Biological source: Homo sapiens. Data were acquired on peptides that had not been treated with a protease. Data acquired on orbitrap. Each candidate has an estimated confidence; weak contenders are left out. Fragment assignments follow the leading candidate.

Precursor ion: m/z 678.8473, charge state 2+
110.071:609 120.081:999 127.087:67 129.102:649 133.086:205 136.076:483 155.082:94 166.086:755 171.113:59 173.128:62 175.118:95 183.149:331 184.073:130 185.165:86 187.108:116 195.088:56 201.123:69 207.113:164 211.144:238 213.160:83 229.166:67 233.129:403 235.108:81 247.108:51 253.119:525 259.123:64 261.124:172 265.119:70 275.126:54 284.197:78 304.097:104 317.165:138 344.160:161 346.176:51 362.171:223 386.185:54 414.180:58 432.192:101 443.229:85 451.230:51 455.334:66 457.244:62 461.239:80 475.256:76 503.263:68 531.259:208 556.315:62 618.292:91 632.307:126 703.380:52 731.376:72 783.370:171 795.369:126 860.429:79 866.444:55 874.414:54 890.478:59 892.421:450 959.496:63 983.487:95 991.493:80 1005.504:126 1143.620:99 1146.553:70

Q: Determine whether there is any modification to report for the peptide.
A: No modifications to list.

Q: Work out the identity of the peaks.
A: 120.081 (Imm-F); 136.076 (Imm-Y); 166.086 (y1); 173.128 (int(TV-CO)); 183.149 (a2); 187.108 (int(VS)); 201.123 (int(TV)); 211.144 (b2); 233.129 (int(PY-CO)); 235.108 (y2-H2O); 247.108 (int(YT-H2O)); 253.119 (y2); 261.124 (int(PY)); 265.119 (int(YT)); 304.097 (int(GMD)); 317.165 (int(KGM)); 344.160 (int(PYT-H2O)); 362.171 (int(PYT)); 432.192 (int(KGMD)); 457.244 (b4-H2O); 461.239 (int(PYTV)); 475.256 (b4); 503.263 (b9^2); 556.315 (b5-H2O); 783.370 (y7); 890.478 (b8); 983.487 (y9); 1005.504 (b9); 1146.553 (y10)

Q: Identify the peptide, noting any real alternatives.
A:
#1 LPYTVKGMDVSF (firm)

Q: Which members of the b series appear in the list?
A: b2, b4, b8 and b9.

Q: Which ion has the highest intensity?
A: Identity of m/z 120.081: Imm-F - the immonium ion of phenylalanine.

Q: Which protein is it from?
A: tRNA N6-adenosine threonylcarbamoyltransferase (OSGEP, Q9NPF4), residues 193 to 204.